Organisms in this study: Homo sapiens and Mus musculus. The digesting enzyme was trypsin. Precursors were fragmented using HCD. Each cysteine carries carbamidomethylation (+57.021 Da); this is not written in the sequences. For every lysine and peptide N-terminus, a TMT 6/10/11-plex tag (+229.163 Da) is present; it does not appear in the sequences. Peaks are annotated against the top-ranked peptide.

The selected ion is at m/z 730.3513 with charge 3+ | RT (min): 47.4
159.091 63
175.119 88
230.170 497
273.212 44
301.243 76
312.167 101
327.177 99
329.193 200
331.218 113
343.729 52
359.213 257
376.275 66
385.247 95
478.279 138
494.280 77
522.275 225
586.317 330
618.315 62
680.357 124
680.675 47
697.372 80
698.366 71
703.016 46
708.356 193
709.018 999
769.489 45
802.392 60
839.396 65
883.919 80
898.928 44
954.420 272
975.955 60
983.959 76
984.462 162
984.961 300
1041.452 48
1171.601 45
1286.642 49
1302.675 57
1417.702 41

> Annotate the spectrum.
175.119 y1 +R, 329.193 y3 +PG, 343.729 y4++ +K, 618.315 y9++, 359.213 b1 +E, 522.275 b2 +Y, 708.356 b3 +W, 839.396 b4 +M, 954.420 b5 +D, 1041.452 b6 +S, 312.167 y3-NH3, 769.489 y5-CH4SO, 586.317 y9-CH4SO++, 1417.702 y11-CH4SO, 331.218 a1, 494.280 a2, 680.357 a3, 709.018 precursor-CH4SO+++, 159.091 imm W, 230.170 tag ion

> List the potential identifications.
EYWMDSEGEM[+15.9949]KPGR
How sure: confident, 99%

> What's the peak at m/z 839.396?
The signal at m/z 839.396 is annotated b4: the first 4 residues (EYWM), charge 1+.